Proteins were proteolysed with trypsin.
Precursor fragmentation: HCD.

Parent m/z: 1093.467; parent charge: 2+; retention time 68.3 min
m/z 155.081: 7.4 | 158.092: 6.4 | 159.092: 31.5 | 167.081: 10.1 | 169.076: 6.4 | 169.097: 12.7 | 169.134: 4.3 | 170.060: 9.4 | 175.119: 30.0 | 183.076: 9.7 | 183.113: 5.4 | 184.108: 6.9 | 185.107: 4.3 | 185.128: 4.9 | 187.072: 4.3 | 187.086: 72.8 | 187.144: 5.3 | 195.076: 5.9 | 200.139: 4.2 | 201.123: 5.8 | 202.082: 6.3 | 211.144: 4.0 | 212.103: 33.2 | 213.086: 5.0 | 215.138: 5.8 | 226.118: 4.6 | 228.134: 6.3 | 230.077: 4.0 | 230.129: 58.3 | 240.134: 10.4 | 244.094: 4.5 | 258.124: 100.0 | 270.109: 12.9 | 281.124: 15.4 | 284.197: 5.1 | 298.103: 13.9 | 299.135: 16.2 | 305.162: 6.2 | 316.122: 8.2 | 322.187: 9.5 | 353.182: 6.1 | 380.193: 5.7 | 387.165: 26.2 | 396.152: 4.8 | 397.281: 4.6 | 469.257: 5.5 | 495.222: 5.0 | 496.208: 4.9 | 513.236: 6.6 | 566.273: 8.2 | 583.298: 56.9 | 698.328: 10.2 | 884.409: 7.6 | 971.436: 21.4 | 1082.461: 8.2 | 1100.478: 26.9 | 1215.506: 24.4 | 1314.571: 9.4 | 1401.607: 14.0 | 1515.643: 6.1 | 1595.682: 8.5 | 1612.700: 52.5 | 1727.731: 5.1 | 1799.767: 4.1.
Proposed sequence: AWEADPNSVDESWDNFFR selected as M+1, 0.90
Intensity explained: 69% | Backbone bonds with an ion: 16 of 17
What each peak is: y1 175.119 | y2 322.187 | y3 469.257 | y4 583.298 | y5 698.328 | y6 884.409 | y7 971.436 | y8 1100.478 | y9 1215.506 | y10 1314.571 | y11 1401.607 | y12 1515.643 | y13 1612.700 | y14 1727.731 | b2 258.124 | b3 387.165 | y1-NH3 158.092 | y2-NH3 305.162 | y4-NH3 566.273 | y8-H2O 1082.461 | y13-NH3 1595.682 | a2 230.129 | int PN-CO 184.108 | int AD 187.072 | int NS 202.082 | int PN 212.103 | int DP 213.086 | int DN 230.077 | int PNS-H2O 281.124 | int PNS 299.135 | W immonium 159.092